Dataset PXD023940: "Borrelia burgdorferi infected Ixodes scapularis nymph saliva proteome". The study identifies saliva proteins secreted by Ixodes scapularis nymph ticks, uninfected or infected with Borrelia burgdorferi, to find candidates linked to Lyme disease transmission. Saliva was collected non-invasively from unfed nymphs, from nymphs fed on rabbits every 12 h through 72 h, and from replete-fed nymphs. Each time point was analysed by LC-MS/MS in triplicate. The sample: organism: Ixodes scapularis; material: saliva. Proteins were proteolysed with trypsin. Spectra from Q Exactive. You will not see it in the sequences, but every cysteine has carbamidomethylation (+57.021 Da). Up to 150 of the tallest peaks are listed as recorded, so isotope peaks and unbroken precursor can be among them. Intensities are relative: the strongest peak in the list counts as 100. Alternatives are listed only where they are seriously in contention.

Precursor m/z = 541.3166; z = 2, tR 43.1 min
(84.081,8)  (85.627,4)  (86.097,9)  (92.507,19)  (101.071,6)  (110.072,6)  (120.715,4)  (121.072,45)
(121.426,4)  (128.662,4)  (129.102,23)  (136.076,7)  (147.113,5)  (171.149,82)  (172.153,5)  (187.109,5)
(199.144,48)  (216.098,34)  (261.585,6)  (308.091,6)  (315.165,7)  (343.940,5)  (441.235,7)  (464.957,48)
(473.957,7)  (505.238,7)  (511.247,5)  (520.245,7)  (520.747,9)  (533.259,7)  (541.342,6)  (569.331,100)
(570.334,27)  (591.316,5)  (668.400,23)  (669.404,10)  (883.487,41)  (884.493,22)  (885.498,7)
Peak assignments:
y1: 147.113
y5: 569.331
y6: 668.400
y8: 883.487
b2: 199.144
y1-H2O: 129.102
a2: 171.149
internal-VS: 187.109
internal-SQ: 216.098
internal-VSQ: 315.165
immonium K-NH3: 84.081
immonium Q: 101.071
a2+i: 172.153
y5+i: 570.334
y6+i: 669.404
y8+i: 884.493
y8+2i: 885.498
Possible sequences: {"VVSQVPPVEK": 0.80}